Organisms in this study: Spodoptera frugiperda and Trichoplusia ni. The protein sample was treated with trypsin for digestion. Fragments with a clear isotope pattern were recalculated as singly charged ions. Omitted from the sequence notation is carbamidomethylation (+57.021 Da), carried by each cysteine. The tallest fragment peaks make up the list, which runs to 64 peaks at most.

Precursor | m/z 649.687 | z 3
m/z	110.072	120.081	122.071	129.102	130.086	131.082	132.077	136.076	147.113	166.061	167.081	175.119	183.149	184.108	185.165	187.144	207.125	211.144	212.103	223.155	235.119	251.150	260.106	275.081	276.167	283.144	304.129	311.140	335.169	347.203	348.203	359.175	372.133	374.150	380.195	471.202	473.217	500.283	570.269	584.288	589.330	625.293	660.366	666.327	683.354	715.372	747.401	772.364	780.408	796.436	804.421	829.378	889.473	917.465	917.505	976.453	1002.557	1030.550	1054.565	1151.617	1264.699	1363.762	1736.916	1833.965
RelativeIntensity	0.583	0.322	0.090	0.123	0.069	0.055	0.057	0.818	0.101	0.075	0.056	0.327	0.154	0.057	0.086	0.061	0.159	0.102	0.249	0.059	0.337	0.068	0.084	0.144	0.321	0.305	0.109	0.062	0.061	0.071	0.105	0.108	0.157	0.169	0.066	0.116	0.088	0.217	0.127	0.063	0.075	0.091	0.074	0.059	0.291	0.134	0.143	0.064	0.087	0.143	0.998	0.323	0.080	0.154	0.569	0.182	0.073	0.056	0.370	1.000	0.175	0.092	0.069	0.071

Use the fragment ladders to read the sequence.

The neutral mass of the precursor (m/z 649.687, 3+) is 1946.039 Da.

Reading the y ions from the C-terminus, with water plus a proton (19.018) as the start:
y1 175.119: +156.101 = R
y2 276.167: +101.048 = T
y(n) 589.330: +313.163 = a gap that this step does not resolve
y(n) 660.366: +71.036 = A
y(n) 747.401: +87.035 = S
y(n) 804.421: +57.020 = G
y(n) 917.505: +113.084 = L/I
y(n) 1054.565: +137.060 = H
y(n) 1151.617: +97.052 = P
y(n) 1264.699: +113.082 = L/I
y(n) 1363.762: +99.063 = V
y(n) 1736.916: +373.154 = a gap that this step does not resolve
y(n) 1833.965: +97.049 = P
Last y ion to whole peptide (MH+): 113.08 = L/I

From the N-terminus, the b series, with one proton (1.007) as its origin:
b2 211.144: +210.137 = perhaps L/I + P (order unknown)
b(n) 584.288: +373.144 = a gap that this step does not resolve
b(n) 683.354: +99.066 = V
b(n) 796.436: +113.082 = L/I
b(n) 1030.550: +234.114 = perhaps A + Y, or F + S, or H + P (order unknown)

Together the steps give LP[373.144]VLPHLGSA[313.163]TR, with each open stretch written as its mass. Mass does not tell L from I, so L stands for either.

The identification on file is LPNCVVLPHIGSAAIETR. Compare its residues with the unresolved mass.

373.144: NC[Carbamidomethyl]V, 373.142 by calculation
313.163: AIE, 313.164 by calculation
Whole peptide: calculated 1946.041 Da, measured 1946.039.

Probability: 99%
Annotated peaks: 110.072 immonium H, 175.119 y1, 183.149 a2, 184.108 int. PN-CO, 207.125 int. PH-CO, 211.144 b2, 212.103 int. PN, 223.155 int. HI-CO, 235.119 int. PH, 251.150 int. HI, 260.106 int. CV, 275.081 int. NC, 276.167 y2, 348.203 int. LPH, 359.175 int. CVV, 372.133 int. PNC, 374.150 int. NCV, 471.202 int. PNCV, 473.217 int. NCVV, 500.283 y4-H2O, 570.269 int. PNCVV, 584.288 b5, 589.330 y5, 660.366 y6, 666.327 b6-NH3, 683.354 b6, 747.401 y7, 796.436 b7, 804.421 y8, 917.505 y9, 1002.557 a9, 1030.550 b9, 1054.565 y10, 1151.617 y11, 1264.699 y12, 1363.762 y13, 1736.916 y16, 1833.965 y17